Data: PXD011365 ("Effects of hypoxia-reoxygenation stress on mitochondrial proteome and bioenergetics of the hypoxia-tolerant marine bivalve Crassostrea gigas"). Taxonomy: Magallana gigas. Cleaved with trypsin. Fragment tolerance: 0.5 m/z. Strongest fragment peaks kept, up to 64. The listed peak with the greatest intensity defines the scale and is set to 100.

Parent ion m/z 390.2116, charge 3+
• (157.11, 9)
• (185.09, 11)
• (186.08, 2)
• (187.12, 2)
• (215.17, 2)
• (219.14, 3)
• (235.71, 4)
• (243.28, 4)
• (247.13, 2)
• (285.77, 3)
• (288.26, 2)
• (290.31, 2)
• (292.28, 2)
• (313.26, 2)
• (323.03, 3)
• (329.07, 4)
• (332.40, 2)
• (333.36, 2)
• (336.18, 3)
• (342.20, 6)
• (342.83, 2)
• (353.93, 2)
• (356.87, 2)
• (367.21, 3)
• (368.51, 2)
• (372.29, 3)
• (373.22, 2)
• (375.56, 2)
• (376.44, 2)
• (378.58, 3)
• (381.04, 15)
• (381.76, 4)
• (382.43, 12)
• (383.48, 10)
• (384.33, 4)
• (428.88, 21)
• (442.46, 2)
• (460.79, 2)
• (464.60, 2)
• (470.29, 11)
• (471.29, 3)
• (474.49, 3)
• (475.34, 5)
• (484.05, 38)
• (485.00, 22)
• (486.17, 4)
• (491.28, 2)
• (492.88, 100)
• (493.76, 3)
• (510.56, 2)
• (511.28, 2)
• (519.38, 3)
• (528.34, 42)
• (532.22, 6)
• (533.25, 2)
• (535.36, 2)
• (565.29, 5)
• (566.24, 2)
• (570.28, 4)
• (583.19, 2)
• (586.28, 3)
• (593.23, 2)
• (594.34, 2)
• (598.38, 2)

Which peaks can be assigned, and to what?
185.09 b_2; 313.26 b_3; 428.88 y_7++; 470.29 y_4; 471.29 y_4 M+1; 484.05 y_8-H2O++; 492.88 y_8++; 528.34 y_9++; 586.28 b_5

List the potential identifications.
* LAQSWLSAHR, probability 99%

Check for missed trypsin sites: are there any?
The peptide contains none.

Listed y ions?
y4, y7, y8 and y9.

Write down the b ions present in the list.
b2, b3 and b5.

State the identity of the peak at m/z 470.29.
The m/z 470.29 peak is y_4, meaning the last 4 residues (SAHR), charge 1+.